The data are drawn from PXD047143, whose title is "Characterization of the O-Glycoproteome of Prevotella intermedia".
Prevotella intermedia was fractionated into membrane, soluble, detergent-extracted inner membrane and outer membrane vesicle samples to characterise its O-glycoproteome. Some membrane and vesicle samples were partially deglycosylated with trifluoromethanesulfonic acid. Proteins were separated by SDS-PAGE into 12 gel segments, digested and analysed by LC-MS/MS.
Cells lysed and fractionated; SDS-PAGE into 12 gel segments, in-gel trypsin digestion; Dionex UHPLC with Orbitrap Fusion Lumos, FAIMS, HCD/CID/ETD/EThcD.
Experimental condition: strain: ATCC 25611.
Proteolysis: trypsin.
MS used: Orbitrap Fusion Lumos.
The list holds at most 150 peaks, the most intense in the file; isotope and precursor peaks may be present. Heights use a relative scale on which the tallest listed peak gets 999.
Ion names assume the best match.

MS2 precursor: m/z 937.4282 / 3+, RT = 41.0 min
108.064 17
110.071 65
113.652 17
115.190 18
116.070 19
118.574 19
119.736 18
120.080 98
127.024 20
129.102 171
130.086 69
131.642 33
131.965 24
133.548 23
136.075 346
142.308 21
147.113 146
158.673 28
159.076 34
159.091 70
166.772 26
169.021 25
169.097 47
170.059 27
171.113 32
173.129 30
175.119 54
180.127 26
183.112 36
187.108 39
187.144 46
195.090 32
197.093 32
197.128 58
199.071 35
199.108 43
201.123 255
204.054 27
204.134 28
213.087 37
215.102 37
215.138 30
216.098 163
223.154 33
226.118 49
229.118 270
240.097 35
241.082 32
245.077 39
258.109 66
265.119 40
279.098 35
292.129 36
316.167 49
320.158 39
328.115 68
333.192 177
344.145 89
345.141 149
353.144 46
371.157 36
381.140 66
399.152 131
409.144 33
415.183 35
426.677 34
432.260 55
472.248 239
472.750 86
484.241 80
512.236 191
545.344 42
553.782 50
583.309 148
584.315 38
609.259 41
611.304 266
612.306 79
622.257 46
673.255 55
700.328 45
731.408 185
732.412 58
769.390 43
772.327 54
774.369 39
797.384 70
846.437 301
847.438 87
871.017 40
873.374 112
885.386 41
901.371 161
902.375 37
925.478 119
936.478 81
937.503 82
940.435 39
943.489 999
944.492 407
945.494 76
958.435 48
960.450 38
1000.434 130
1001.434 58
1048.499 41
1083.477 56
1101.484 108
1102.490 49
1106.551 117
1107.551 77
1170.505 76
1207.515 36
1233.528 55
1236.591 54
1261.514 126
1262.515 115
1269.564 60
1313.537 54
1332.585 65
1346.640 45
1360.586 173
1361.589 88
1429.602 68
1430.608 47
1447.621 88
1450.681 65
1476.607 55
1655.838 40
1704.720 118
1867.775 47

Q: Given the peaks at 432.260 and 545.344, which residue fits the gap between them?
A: The distance between the peaks is 113.084, which fits the residue mass of leucine or isoleucine (L/I), 113.084.

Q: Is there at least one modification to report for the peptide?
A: Yes, it bears carbamidomethylation on C11 and deamidation on N18.

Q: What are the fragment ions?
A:
147.11 y(1) +K
333.19 y(2) +W
432.26 y(3) +V
545.34 y(4) +L
731.41 y(6) +GE
846.44 y(7) +N(+0.98)
943.49 y(8) +P
472.25 y(8)^2
1106.55 y(9) +Y
553.78 y(9)^2
1450.68 y(12) +SQE
229.12 b(2) +VE
901.37 b(8)
1000.43 b(9) +V
1101.48 b(10) +T
1261.51 b(11) +C(+57.02)
1360.59 b(12) +V
1447.62 b(13) +S
1704.72 b(15) +QE
1867.78 b(16) +Y
1332.59 b(23)^2
129.10 y(1)-H2O
130.09 y(1)-NH3
316.17 y(2)-NH3
925.48 y(8)-H2O
1346.64 y(11)-NH3
1083.48 b(10)-H2O
622.26 b(11)-H2O^2
1429.60 b(13)-H2O
201.12 a(2)
873.37 a(8)
1233.53 a(11)
169.10 internal VS-H2O
187.11 internal VS
213.09 internal PN(+0.98)
216.10 internal SQ
240.10 internal QE-H2O
245.08 internal DE
258.11 internal QE
279.10 internal YD
345.14 internal SQE
399.15 internal PN(+0.98)GE
415.18 internal N(+0.98)GEL
512.24 internal PN(+0.98)GEL
611.30 internal PN(+0.98)GELV
110.07 immonium H
136.08 immonium Y
159.09 immonium W
472.75 y(8)^2 M+1
612.31 internal PN(+0.98)GELV M+1
732.41 y(6) M+1
847.44 y(7) M+1
902.38 b(8) M+1
944.49 y(8) M+1
945.49 y(8) M+2
1001.43 b(9) M+1
1102.49 b(10) M+1
1107.55 y(9) M+1
1262.52 b(11) M+1
1361.59 b(12) M+1
1430.61 b(13)-H2O M+1

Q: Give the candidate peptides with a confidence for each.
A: VEYDEAGHVTC(+57.02)VSQEYPN(+0.98)GELVWK, very strong

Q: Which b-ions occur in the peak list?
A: b2, b8, b9, b10, b11, b12, b13, b15, b16 and b23.

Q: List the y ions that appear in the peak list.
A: y1, y2, y3, y4, y6, y7, y8, y9 and y12.

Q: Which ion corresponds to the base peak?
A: That's y(8) at m/z 943.489, in other words the last 8 residues (PNGELVWK), charge 1+.